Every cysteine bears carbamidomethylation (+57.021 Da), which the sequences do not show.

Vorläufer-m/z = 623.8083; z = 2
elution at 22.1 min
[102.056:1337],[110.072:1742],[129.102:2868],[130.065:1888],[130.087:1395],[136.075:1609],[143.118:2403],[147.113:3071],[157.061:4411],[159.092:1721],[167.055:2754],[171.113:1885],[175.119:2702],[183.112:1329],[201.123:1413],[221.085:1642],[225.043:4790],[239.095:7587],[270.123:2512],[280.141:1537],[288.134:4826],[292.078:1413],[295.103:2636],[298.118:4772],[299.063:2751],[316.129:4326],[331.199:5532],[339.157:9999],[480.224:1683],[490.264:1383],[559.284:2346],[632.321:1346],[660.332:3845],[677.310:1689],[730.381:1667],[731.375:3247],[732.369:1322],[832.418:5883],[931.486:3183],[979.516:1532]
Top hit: EWVTATGGNPSK 99%
Modifications: none
Molecular formula: C54H83N15O19
Calculated monoisotopic mass: 1245.5990 Da
Mass error: +2.5 ppm
Share of listed intensity explained: 44%
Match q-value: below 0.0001
Source protein: AAA+ ATPase domain-containing protein (CHLRE_14g627576v5, A0A2K3CYE9)
Measured neutral mass: 1245.602 Da
Peak identities:
[102.056:1337] "a1",[110.072:1742] "none",[129.102:2868] "y1-H2O",[130.065:1888] "none",[130.087:1395] "y1-NH3",[136.075:1609] "none",[143.118:2403] "none",[147.113:3071] "y1",[157.061:4411] "none",[159.092:1721] "imm(W)",[167.055:2754] "none",[171.113:1885] "none",[175.119:2702] "none",[183.112:1329] "int(VT-H2O)",[201.123:1413] "int(VT)",[221.085:1642] "none",[225.043:4790] "none",[239.095:7587] "none",[270.123:2512] "none",[280.141:1537] "none",[288.134:4826] "a2",[292.078:1413] "none",[295.103:2636] "none",[298.118:4772] "b2-H2O",[299.063:2751] "none",[316.129:4326] "b2",[331.199:5532] "y3",[339.157:9999] "none",[480.224:1683] "none",[490.264:1383] "none",[559.284:2346] "y6",[632.321:1346] "none",[660.332:3845] "y7",[677.310:1689] "none",[730.381:1667] "none",[731.375:3247] "y8",[732.369:1322] "none",[832.418:5883] "y9",[931.486:3183] "y10",[979.516:1532] "none"

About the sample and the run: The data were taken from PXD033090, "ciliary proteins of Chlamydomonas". Derived from Chlamydomonas reinhardtii. Conditions of this sample: strain: 21gr (CC-1690, mt+); genotype: wild type; material: cilia. Digestion enzyme: trypsin. Spectra were recorded on Q Exactive HF using HCD fragmentation.